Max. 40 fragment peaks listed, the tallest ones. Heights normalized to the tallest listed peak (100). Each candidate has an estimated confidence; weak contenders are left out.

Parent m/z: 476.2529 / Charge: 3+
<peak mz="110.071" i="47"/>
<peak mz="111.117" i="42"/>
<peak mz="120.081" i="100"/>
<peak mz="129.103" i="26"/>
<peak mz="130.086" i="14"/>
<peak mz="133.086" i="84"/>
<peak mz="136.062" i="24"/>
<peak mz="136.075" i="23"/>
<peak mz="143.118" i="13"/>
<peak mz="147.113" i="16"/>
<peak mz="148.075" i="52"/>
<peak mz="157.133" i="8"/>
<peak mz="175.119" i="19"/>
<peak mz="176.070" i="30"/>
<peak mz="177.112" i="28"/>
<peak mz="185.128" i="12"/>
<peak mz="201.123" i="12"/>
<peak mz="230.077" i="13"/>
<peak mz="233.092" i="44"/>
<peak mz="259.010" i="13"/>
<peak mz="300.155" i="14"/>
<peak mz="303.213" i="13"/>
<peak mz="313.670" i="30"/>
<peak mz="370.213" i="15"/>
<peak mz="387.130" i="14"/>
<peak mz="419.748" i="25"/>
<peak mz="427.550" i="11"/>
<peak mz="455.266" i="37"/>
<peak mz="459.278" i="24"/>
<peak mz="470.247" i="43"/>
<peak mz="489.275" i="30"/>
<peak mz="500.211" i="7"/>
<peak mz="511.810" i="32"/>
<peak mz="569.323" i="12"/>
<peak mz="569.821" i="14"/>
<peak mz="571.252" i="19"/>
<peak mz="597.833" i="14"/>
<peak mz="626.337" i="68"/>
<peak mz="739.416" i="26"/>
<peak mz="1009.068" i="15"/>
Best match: (+27.99)-FGGDLAVIHADRK [toss-up, 60%]; or anything else [toss-up, 40%]
Precursor neutral mass: 1425.737 Da
Annotation:
110.071,H immonium
120.081,F immonium
129.103,y1-H2O
130.086,y1-NH3
147.113,y1
148.075,a1
157.133,internal LA-CO
176.070,b1
185.128,internal LA
230.077,internal GGD
233.092,b2
300.155,internal DLA
303.213,y2
313.670,y5²⁺
370.213,y6²⁺
387.130,b4-H2O
419.748,y7²⁺
455.266,y8²⁺
470.247,prec-H2O³⁺
489.275,y4
500.211,b5-H2O
511.810,y9²⁺
569.323,y10²⁺
569.821,y10²⁺ 13C
571.252,b6-H2O
597.833,y11²⁺
626.337,y5
739.416,y6

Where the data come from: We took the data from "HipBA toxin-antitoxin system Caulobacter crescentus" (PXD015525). The sample originates from Caulobacter vibrioides NA1000. Recorded for this sample: strain: NA1000; material: cells; genotype: wild type; time: exponential phase; medium: PYE; extract: SCX fraction, IMAC phosphopeptide enrichment. Proteolysis was carried out with trypsin. Acquisition: HCD on Q Exactive.